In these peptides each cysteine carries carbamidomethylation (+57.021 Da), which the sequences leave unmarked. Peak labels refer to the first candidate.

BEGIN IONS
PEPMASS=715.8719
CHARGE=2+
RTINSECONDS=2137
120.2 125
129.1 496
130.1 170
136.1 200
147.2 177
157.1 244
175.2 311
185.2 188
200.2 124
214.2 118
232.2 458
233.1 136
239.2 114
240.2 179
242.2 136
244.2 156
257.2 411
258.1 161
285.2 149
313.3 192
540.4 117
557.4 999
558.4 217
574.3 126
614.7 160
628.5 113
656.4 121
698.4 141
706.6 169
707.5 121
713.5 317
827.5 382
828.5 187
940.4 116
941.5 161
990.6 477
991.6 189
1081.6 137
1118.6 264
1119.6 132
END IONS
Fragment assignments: 136.1 Y immonium, 157.1 a2 or y1-H2O, 175.2 y1, 185.2 b2, 214.2 y2-H2O, 232.2 y2, 285.2 a3, 313.3 b3, 540.4 y5-NH3, 557.4 y5, 558.4 y5 iso1, 656.4 y6, 713.5 y7, 827.5 y8, 828.5 y8 iso1, 990.6 y9, 991.6 y9 iso1, 1118.6 y10, 1119.6 y10 iso1
Putative peptide: ALQQYNGVPLDGR - 99%
Mods: none; Elemental formula: C62H99N19O20; Mass error: -1.5 ppm; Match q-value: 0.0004; Protein match: RRM domain-containing protein (A0A913XAA8); Taxon: Exaiptasia diaphana; Precursor neutral mass: 1429.729 Da; Order taken from the database: A1-L2, P9-D11

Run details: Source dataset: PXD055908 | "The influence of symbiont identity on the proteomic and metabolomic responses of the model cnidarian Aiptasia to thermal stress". Material from Exaiptasia diaphana was analysed. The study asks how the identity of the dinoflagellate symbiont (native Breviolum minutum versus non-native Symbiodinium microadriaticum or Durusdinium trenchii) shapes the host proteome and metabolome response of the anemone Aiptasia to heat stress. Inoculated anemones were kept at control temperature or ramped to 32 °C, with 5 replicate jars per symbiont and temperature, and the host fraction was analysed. Host fraction separated from symbionts by centrifugation, freeze-dried; proteins from metabolite-extraction pellet by filter-aided prep (SDC, reduction, alkylation, trypsin), C18 desalting; nanoLC C18 gradient, Orbitrap Fusion Lumos DDA top-20 HCD, ion-trap MS2. The sample: material: host tissue fraction (symbionts removed). Digestion protease: trypsin. MS2 spectra: HCD, acquired on Orbitrap Fusion Lumos. Low-resolution MS/MS; allow 0.5 m/z on fragment masses.